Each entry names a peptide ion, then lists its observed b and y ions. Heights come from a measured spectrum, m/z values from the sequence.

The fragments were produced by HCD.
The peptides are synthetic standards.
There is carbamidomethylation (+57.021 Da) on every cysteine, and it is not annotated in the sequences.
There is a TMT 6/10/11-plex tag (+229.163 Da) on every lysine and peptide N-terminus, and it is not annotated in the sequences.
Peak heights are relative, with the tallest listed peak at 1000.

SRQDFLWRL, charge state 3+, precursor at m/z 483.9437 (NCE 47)
358.70 / 1000 b4++
474.28 / 340 y3
237.16 / 160 b2++
432.23 / 140 b5++
473.30 / 140 b2
317.20 / 130 b1
587.37 / 90 y4
288.20 / 60 y2
488.77 / 60 b6++
716.39 / 60 b4
734.43 / 60 y5
863.46 / 30 b5
132.10 / 20 y1
849.46 / 20 y6
977.52 / 20 y7
567.31 / 10 y8++

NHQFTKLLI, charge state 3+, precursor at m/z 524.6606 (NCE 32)
305.17 / 1000 b3++
481.27 / 741 b2
378.70 / 352 b4++
607.86 / 333 b6++
664.40 / 222 b7++
816.58 / 185 y5
715.53 / 130 y4
344.21 / 111 b1
963.64 / 111 y6
241.14 / 74 b2++
245.19 / 74 y2

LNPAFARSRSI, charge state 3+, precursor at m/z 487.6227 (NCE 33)
457.30 / 1000 b2
625.39 / 180 b4
559.81 / 110 y10++
462.27 / 80 y4
343.25 / 70 b1
502.79 / 60 y9++
219.13 / 40 y2
500.30 / 40 b7++
772.46 / 30 b5
132.10 / 20 y1
345.21 / 20 y6++
418.74 / 20 y7++
375.24 / 10 y3
454.26 / 10 y8++
543.82 / 10 b8++
621.87 / 10 b9++
836.47 / 10 y7

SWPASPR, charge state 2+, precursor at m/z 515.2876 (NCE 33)
503.28 / 1000 b2
527.29 / 928 y5
317.20 / 739 b1
758.40 / 739 b5
175.12 / 493 y1
671.37 / 420 b4
272.17 / 290 y2
713.37 / 275 y6
359.20 / 72 y3
430.24 / 58 y4
855.46 / 58 b6
600.33 / 29 b3
264.15 / 14 y5++

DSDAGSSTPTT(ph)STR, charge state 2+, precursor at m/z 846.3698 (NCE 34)
547.26 / 1000 b3
363.20 / 500 y3
950.43 / 430 b8
345.20 / 410 b1
175.12 / 280 y1
618.29 / 180 b4
762.35 / 160 b6
849.38 / 150 b7
1047.48 / 130 b9
675.31 / 120 b5
432.23 / 110 b2
742.31 / 90 y6
276.17 / 80 y2
1145.48 / 40 y11

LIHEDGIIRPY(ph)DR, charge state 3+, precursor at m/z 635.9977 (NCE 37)
535.26 / 1000 y8++
175.12 / 590 y1
447.75 / 410 b6++
630.23 / 330 y4
837.47 / 330 b5
456.34 / 310 b2
866.44 / 270 b12++
343.25 / 260 b1
592.78 / 150 y9++
638.88 / 150 b9++
725.83 / 150 y11++
419.24 / 140 b5++
782.37 / 120 y12++
297.20 / 110 b3++
593.40 / 110 b3
393.67 / 90 y5++
722.44 / 90 b4
450.21 / 70 y6++
504.29 / 70 b7++
361.72 / 60 b4++
894.49 / 60 b6
1069.52 / 60 y8
1007.57 / 50 b7
657.30 / 40 y10++
315.62 / 20 y4++
506.75 / 20 y7++
786.33 / 20 y5
808.92 / 20 b11++

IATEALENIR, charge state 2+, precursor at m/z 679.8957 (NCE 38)
715.42 / 1000 b5
175.12 / 680 y1
343.25 / 590 b1
644.37 / 520 y5
1016.54 / 520 y9
402.25 / 420 y3
414.29 / 290 b2
828.50 / 250 b6
957.55 / 240 b7
945.50 / 180 y8
1071.59 / 170 b8
515.34 / 150 b3
288.20 / 120 y2
358.21 / 100 y6++
844.45 / 100 y7
531.29 / 70 y4

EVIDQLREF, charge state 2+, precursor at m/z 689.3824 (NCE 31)
686.39 / 1000 b4
692.37 / 900 y5
542.32 / 270 b7++
814.45 / 250 b5
1019.55 / 210 y8
359.21 / 170 b1
606.84 / 170 b8++
458.28 / 160 b2
571.37 / 140 b3
920.48 / 130 y7
927.53 / 120 b6
807.40 / 80 y6
451.23 / 30 y3
564.31 / 30 y4
166.09 / 20 y1
295.13 / 10 y2

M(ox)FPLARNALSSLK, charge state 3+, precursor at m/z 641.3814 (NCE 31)
663.42 / 1000 y4
699.94 / 1000 y11++
773.47 / 1000 y12++
376.28 / 500 y1